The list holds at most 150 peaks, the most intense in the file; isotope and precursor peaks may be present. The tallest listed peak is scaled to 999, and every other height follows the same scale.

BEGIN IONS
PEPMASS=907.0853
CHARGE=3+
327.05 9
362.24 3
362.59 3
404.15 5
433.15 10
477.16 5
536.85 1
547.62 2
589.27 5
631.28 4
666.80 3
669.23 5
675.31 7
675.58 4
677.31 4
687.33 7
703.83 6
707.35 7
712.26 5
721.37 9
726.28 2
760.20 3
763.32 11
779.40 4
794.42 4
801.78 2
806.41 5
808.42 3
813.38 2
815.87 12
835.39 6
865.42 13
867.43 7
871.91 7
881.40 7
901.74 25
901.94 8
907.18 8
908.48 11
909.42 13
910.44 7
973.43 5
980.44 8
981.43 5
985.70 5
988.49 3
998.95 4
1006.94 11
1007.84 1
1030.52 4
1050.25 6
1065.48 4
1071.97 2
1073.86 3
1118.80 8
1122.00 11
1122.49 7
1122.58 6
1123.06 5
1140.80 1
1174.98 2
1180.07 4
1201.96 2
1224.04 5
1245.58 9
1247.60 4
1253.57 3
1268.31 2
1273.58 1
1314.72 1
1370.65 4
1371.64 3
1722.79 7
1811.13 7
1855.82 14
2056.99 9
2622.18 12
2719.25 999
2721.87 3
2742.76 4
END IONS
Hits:
  TEMDWVLK(+86.04)HSGPNSADSANDGFVR, less likely
Peak assignments: 707.35 (y6), 865.42 (y8), 980.44 (y9), 675.31 (y13^2), 703.83 (y14^2), 815.87 (y16^2), 2056.99 (y19), 477.16 (b4), 1370.65 (b11), 1006.94 (b18^2), 666.80 (y13-NH3^2), 677.31 (b11-NH3^2), 1722.79 (b15-NH3), 2719.25 (p)

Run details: Organism: Mus musculus. Digestion enzyme: trypsin. MS used: timsTOF Pro. Charge deconvolution was applied to those fragments whose charge was readable.